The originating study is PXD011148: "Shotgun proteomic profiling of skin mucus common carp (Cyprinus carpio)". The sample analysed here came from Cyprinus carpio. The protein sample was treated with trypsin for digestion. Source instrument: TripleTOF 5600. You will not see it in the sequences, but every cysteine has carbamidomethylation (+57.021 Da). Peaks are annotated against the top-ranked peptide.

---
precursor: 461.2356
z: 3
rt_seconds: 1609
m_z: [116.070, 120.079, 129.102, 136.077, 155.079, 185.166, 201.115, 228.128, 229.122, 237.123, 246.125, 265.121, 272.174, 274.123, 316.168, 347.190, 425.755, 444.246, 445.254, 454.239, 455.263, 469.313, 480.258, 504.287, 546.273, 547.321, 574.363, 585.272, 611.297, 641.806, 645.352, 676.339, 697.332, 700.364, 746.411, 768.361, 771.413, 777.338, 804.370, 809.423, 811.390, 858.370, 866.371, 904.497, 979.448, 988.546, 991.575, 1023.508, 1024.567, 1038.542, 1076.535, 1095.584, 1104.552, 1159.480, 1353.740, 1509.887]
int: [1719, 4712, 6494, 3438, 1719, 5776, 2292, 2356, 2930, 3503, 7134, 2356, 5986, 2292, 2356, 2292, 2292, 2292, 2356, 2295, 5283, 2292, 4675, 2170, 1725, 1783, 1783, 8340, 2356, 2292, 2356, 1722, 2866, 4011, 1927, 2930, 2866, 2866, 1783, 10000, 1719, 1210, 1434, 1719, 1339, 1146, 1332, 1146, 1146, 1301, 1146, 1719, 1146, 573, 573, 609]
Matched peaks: [(120.079, "Imm-F"), (185.166, "a2"), (480.258, "y4"), (585.272, "y10++"), (611.297, "y5"), (641.806, "y11++"), (700.364, "b6"), (771.413, "b7"), (811.390, "y7")]
Hits:
  VISRDEAMSFAR - 99%
Chemical formula: C58H96N18O19S; Calculated mass: 1380.6820 Da; Share of listed intensity explained: 24%; Bond coverage: 6 of 11